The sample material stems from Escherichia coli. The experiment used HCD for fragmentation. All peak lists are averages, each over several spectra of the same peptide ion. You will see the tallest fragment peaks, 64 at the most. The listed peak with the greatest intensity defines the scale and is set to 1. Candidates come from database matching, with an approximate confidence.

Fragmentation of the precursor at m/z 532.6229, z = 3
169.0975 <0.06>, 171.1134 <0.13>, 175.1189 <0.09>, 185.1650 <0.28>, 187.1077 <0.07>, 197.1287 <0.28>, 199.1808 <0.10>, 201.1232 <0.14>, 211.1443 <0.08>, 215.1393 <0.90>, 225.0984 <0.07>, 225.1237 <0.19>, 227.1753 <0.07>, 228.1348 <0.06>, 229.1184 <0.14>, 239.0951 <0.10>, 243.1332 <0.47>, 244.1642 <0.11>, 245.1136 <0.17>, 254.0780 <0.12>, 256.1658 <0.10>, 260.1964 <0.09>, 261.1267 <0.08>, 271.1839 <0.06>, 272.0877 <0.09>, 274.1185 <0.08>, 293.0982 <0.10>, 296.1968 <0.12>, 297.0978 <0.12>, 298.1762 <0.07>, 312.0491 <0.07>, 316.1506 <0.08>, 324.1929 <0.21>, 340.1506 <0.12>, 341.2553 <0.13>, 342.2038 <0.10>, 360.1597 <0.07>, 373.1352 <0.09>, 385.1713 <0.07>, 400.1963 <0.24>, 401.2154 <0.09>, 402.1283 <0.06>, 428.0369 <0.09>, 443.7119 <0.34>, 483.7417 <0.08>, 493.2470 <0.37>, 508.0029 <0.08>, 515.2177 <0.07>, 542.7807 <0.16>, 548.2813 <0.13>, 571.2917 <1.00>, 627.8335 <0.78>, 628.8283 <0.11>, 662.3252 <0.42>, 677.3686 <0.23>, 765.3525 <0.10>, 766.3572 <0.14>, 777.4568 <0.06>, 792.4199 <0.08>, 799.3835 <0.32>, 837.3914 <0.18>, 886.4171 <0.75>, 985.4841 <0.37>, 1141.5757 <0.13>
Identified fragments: 245.1136 = y_2, 401.2154 = y_3, 548.2813 = y_4, 662.3252 = y_5, 799.3835 = y_6, 400.1963 = y_6++, 886.4171 = y_7, 443.7119 = y_7++, 985.4841 = y_8, 493.2470 = y_8++, 542.7807 = y_9++, 1141.5757 = y_10, 571.2917 = y_10++, 627.8335 = y_11++, 677.3686 = y_12++, 243.1332 = b_2, 342.2038 = b_3, 225.1237 = b_2-H2O, 324.1929 = b_3-H2O, 215.1393 = a_2, 169.0975 = int VS-H2O, 171.1134 = int LG, 187.1077 = int VS, 225.0984 = int SH, 256.1658 = int GVV
Rank 1: ELVLGVVSHNFRPE 0.99
Calculated mass: 1594.8467 Da
Bonds covered: 11 of 13
From protein: Chaperone protein ClpB (clpB, P63284)
Location: 739-752
Protein's organism: Escherichia coli